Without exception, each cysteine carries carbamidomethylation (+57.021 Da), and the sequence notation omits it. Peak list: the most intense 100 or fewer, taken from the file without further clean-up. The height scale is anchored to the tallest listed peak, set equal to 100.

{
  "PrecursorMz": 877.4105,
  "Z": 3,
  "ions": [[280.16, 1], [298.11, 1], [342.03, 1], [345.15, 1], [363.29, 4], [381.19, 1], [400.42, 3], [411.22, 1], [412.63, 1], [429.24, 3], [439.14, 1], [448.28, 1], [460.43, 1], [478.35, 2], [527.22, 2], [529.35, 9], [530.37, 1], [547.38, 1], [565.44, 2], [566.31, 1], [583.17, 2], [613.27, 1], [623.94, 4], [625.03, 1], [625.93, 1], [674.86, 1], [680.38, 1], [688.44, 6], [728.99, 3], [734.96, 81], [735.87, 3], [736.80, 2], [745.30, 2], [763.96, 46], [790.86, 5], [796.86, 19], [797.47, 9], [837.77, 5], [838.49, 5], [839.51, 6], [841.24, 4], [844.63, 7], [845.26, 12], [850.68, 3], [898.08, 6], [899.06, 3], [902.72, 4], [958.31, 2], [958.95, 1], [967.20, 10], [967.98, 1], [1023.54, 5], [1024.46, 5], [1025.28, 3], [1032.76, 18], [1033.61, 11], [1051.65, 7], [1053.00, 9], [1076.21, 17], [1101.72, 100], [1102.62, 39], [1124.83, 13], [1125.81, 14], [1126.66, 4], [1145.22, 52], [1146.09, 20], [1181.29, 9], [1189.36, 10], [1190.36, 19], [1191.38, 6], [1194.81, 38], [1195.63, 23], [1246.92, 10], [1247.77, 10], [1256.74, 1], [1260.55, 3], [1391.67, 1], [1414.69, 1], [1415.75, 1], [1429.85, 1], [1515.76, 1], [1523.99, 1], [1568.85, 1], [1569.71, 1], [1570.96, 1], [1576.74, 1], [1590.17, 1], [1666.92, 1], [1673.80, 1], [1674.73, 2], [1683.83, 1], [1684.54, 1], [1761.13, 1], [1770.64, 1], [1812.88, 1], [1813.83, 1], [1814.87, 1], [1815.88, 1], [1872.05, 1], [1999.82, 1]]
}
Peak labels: y3 +PKR = 400.42; y4 +E = 529.35; y10 = 1246.92; y10^2 = 623.94; y11^2 +E = 688.44; y14^2 +SNV = 838.49; y15^2 +Q = 902.72; y16^2 +E = 967.20; y18^2 +GD = 1053.00; y19^2 +P = 1101.72; y19^3 = 734.96; y20^2 +S = 1145.22; y20^3 = 763.96; y21^2 +V = 1194.81; y21^3 = 796.86; b4 = 429.24; b6 +PG = 583.17; b19^2 = 1051.65; b6-H2O = 565.44; y4 13C = 530.37; b6-H2O 13C = 566.31
ID: LEVSPGDEQSNVETREESDEPKR (very strong)
Molecular formula: C106H172N32O46; Theoretical neutral mass: 2629.2103 Da; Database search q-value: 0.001; Source protein: Guanine nucleotide-binding protein-like 3 (Gnl3, Q8CI11); Organism: Mus musculus

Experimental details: The sample originates from Mus musculus. Triple SILAC C2 myotubes with electrical pulse stimulation for 4 h, 50 µM biotin for 24 h, lysates mixed 1:1:1, streptavidin bead capture, on-bead trypsin digestion, nano-RPLC C18 on LTQ Orbitrap Elite with CID. Sample conditions: strain: C2; material: myotubes; treatment: electrical pulse stimulation 4 h; time: differentiation day 4; extract: streptavidin pull-down of biotinylated proteins; mixed conditions: BirA* control, BirA*-FLNc d18-21 with biotin, BirA*-FLNc d18-21 without biotin. Digestion of the proteins employed trypsin. Instrument: LTQ Orbitrap Elite. MS2 resolution: low (0.5 m/z tolerance).